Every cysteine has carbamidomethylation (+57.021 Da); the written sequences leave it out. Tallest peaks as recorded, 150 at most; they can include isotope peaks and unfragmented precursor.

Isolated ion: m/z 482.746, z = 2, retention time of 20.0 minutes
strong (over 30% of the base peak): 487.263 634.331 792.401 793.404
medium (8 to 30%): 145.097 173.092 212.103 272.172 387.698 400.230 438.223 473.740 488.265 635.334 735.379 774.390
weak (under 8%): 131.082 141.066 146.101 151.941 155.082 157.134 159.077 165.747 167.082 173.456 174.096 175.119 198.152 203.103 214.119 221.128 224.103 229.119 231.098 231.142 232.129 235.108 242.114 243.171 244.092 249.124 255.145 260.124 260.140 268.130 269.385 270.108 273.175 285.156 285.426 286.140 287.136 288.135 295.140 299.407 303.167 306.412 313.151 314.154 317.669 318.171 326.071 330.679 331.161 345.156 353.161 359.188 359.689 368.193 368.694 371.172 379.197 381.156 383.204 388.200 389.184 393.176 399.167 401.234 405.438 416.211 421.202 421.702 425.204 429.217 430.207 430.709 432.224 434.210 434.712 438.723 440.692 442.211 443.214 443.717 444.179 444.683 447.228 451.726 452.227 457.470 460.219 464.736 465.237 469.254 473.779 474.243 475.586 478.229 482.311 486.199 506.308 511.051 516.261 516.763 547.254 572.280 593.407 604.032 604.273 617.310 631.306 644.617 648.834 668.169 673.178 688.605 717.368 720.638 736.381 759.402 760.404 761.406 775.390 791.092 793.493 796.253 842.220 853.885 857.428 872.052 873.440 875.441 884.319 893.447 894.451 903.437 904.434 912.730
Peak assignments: 175.12 y1 +R, 272.17 y2 +P, 400.23 y3 +Q, 487.26 y4 +S, 634.33 y5 +F, 317.67 y5²⁺, 735.38 y6 +T, 368.19 y6²⁺, 792.40 y7 +G, 893.45 y8 +T, 447.23 y8²⁺, 173.09 b2 +AT, 331.16 b4 +GT, 478.23 b5 +F, 255.15 y2-NH3, 383.20 y3-NH3, 469.25 y4-H2O, 617.31 y5-NH3, 717.37 y6-H2O, 359.19 y6-H2O²⁺, 774.39 y7-H2O, 387.70 y7-H2O²⁺, 875.44 y8-H2O, 438.22 y8-H2O²⁺, 155.08 b2-H2O, 212.10 b3-H2O, 313.15 b4-H2O, 460.22 b5-H2O, 547.25 b6-H2O, 145.10 a2, 303.17 a4, 473.74 precursor-H2O²⁺, 131.08 TG-CO internal, 141.07 TG-H2O internal, 159.08 TG internal, 221.13 TF-CO internal, 235.11 FS internal, 242.11 TGT-H2O internal, 249.12 TF internal, 260.12 TGT internal, 393.18 GTFS internal, 146.10 a2 13C, 174.10 b2 13C, 273.18 y2 13C, 314.15 b4-H2O 13C, 318.17 y5²⁺ 13C, 359.69 y6-H2O²⁺ 13C, 368.69 y6²⁺ 13C, 388.20 y7-H2O²⁺ 13C, 401.23 y3 13C, 438.72 y8-H2O²⁺ 13C, 474.24 precursor-H2O²⁺ 13C, 488.27 y4 13C, 635.33 y5 13C, 736.38 y6 13C, 775.39 y7-H2O 13C, 793.40 y7 13C, 894.45 y8 13C
ID: ATGTFSQPR, 0.99
Mods: none
Formula: C41H65N13O14
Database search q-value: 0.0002
Protein: Uncharacterized protein (cbdbA1245, A0A916NZA8)
Organism: Dehalococcoides mccartyi
Order not shown by the fragments: none

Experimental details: Sampled organism(s): Dehalococcoides mccartyi CBDB1. The peptides result from digestion with trypsin.